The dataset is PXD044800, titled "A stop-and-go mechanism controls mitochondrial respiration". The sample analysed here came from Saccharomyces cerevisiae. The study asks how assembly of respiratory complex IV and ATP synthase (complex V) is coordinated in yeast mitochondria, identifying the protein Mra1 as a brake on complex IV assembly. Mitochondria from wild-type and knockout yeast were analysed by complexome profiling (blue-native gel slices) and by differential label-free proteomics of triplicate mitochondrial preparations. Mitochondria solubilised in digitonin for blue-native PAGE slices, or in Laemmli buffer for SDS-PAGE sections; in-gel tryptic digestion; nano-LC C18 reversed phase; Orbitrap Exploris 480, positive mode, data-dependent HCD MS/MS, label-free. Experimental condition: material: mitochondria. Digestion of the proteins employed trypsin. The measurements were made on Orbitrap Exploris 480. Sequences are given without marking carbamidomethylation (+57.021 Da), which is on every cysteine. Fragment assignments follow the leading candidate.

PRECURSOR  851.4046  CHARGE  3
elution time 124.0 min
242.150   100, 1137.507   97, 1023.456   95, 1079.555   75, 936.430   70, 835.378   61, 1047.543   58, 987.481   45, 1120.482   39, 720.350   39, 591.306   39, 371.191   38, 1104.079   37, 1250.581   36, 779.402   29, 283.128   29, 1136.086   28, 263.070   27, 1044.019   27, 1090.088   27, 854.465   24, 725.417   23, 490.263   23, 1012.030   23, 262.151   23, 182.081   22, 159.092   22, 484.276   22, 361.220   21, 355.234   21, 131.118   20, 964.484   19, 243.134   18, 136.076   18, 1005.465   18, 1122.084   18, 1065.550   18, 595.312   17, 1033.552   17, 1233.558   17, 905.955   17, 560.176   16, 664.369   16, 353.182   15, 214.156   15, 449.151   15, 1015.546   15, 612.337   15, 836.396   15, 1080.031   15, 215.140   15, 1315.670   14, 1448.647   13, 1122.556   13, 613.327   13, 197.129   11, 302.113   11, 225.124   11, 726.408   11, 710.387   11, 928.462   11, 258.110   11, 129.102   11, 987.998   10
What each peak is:
| m/z | ion |
|---|---|
| 159.09 | immonium W |
| 214.16 | a2 |
| 215.14 | internal IE-CO |
| 225.12 | b2-NH3 |
| 242.15 | b2 |
| 243.13 | internal IE |
| 258.11 | internal EQ |
| 262.15 | y2 |
| 263.07 | internal DM[Oxidation] |
| 302.11 | internal WD |
| 353.18 | internal QIE-H2O |
| 355.23 | b3 |
| 361.22 | y3 |
| 371.19 | internal QIE |
| 449.15 | internal WDM[Oxidation] |
| 484.28 | b4 |
| 490.26 | y4 |
| 591.31 | y5 |
| 595.31 | b5-NH3 |
| 612.34 | b5 |
| 720.35 | y6 |
| 725.42 | b6 |
| 835.38 | y7 |
| 854.47 | b7 |
| 936.43 | y8 |
| 1005.47 | y9-H2O |
| 1023.46 | y9 |
| 1120.48 | y10-NH3 |
| 1137.51 | y10 |
| 1233.56 | y11-NH3 |
| 1250.58 | y11 |
| 1448.65 | y13-CH4SO |
Rank 1: LQIEQLEWDM[Oxidation]LNSTDETEVSR (90%)
Modifications: oxidation on M10
Formula: C107H170N28O42S
Source protein: External NADH-ubiquinone oxidoreductase 2, mitochondrial (NDE2, Q07500)
Location: 439-459
Protein's organism: Saccharomyces cerevisiae
Stretches of unproven order: L1-Q2, W8-M10, S20-R21